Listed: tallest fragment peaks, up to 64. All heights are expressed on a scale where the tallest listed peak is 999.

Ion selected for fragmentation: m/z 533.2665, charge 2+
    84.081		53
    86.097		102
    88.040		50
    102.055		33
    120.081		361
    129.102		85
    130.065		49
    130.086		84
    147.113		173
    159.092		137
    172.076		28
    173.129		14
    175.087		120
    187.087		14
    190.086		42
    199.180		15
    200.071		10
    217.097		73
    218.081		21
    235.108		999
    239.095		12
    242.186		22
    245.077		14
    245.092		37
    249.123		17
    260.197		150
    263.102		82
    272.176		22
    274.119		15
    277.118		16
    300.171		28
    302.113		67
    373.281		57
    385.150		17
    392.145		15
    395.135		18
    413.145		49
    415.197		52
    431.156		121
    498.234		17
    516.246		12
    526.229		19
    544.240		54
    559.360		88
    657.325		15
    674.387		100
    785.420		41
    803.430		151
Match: DFEDWLLK - high, 99%
Calculated monoisotopic mass: 1064.5179 Da; Error: +0.5 ppm; Explained intensity: 87%; Bonds covered: 6 of 7; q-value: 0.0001; Measured neutral mass: 1064.518 Da; Order not fixed by the main ion series: D1-F2
Labelled peaks:
84.081,imm(K-17)
86.097,imm(L/I)
88.040,a1
102.055,imm(E)
120.081,imm(F)
129.102,y1-18
130.086,y1-17
147.113,y1
159.092,imm(W)
235.108,a2
242.186,y2-18
245.077,internal-ED
245.092,b2-18
249.123,internal-FE-28
260.197,y2
263.102,b2
272.176,internal-WL-28
274.119,internal-DW-28
277.118,internal-FE
300.171,internal-WL
302.113,internal-DW
373.281,y3
392.145,b3
413.145,internal-EDW-18
415.197,internal-DWL
431.156,internal-EDW
544.240,internal-EDWL
559.360,y4
674.387,y5
785.420,y6-18
803.430,y6

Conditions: enzyme=trypsin. Acquisition was done on Q Exactive.